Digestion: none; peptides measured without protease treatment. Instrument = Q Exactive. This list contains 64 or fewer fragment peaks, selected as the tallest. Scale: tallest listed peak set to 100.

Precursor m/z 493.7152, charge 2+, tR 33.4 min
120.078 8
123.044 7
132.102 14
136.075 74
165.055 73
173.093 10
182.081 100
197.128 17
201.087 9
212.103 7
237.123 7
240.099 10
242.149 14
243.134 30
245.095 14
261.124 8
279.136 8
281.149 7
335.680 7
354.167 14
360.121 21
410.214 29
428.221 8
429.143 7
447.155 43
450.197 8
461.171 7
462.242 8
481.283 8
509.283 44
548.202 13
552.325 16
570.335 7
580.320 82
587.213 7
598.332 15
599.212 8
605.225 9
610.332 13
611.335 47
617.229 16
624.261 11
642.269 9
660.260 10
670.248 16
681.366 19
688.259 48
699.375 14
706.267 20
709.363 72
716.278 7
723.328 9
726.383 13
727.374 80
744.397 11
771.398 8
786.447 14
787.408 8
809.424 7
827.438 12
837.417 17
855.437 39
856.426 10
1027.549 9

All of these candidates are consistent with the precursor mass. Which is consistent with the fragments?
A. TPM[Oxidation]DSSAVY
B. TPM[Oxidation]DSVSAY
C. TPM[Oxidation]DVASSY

Option A. Matching b and y ions: 5 for A, 3 for B and 2 for C.

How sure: almost certain
Identified fragments: y1 = 182.081 | y2 = 281.149 | b4 = 461.171 | b5 = 548.202 | b7 = 706.267 | b6-18 = 617.229 | b7-64 = 642.269 | b7-18 = 688.259 | PM[Oxidation]D internal = 360.121 | PM[Oxidation]DS internal = 447.155 | PM[Oxidation]DSSA internal = 605.225 | imm(Y) = 136.075